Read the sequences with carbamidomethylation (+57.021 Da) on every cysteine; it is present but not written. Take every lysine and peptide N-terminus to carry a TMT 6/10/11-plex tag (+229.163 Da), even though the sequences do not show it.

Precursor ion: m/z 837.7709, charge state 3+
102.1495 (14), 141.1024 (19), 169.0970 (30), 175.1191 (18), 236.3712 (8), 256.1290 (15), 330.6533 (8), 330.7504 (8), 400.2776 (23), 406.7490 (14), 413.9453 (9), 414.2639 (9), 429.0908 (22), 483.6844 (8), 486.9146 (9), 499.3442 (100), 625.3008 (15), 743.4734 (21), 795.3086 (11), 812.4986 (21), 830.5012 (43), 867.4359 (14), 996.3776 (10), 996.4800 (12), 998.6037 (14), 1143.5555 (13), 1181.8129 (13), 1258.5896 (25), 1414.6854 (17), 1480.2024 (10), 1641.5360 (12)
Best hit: VAVPFSPAVGVDFELESFSER (prob. 90%)
Formula: C113[13C]4H176N25[15N]O35
Theoretical neutral mass: 2510.2896 Da
Precursor error: +0.5 ppm
Matched intensity: 68%
Cleavages seen: 12 of 20
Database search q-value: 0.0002
Source protein: Carboxypeptidase E (Cpe, P15087)
Location: 435-455
Species: Rattus norvegicus
Precursor neutral mass: 2510.291 Da
Order not shown by the fragments: V1-A2, P4-F5, P7-A8, G10-V11, L15-E16, S17-E20
Peak assignments:
141.1024 int PA-CO
169.0970 int PA
175.1191 y1
400.2776 b2
499.3442 b3
625.3008 y5
743.4734 b5
812.4986 b6-H2O
830.5012 b6
867.4359 y7
996.4800 y8
998.6037 b8
1143.5555 y9
1258.5896 y10
1414.6854 y12

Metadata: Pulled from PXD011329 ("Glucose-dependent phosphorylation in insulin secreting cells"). Species: Rattus norvegicus. RIPA lysis, TCEP reduction, iodoacetamide alkylation, methanol/chloroform precipitation, trypsin/LysC digestion, TMT10plex labelling and pooling, TiO2 phosphopeptide enrichment; nano RP-LC MS/MS on an LTQ Orbitrap Elite with C18 PepMap columns. The sample: strain: INS-1E; material: cell lysate; medium: Krebs-Ringer bicarbonate HEPES buffer; multiplexed conditions: high glucose 16.7 mM and low glucose 2.5 mM at 5, 30 and 60 min. Digestion was done with trypsin. Source instrument: LTQ Orbitrap Elite.